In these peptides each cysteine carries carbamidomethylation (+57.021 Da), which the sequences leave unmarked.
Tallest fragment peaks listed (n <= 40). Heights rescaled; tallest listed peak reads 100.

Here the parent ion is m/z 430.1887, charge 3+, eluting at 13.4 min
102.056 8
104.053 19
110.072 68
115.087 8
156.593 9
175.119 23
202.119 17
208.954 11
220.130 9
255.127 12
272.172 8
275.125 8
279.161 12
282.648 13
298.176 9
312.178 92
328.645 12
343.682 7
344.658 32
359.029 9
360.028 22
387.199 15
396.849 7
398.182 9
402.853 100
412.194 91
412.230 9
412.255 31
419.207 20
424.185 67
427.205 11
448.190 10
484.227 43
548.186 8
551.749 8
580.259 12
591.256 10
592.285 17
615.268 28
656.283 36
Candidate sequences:
- EGSRPM(ox)MGDHR (0.99)
PTMs: oxidation on M6; Chemical formula: C49H81N19O18S2; Monoisotopic mass: 1287.5448 Da; Error: -0.4 ppm; From protein: Scaffold attachment factor B2 (SAFB2, Q14151); Taxon: Homo sapiens; Order not fixed by the main ion series: S3-M6
Peak labels:
  102.056 a1
  104.053 imm. M
  110.072 imm. H
  156.593 y2^2
  175.119 y1
  255.127 b5-H2O^2
  312.178 y2
  328.645 b6-H2O^2
  412.194 b4-H2O
  424.185 precursor-H2O^3
  427.205 y3
  484.227 y4
  548.186 PM(ox)MGD internal
  551.749 y9^2
  580.259 y10^2
  615.268 y5
  656.283 b6-H2O

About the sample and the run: Sample species: Homo sapiens. The sample: strain: U2OS; material: cells; method: Q Exactive HF; fraction: F1. Digestion of the proteins employed trypsin. Fragmentation = HCD.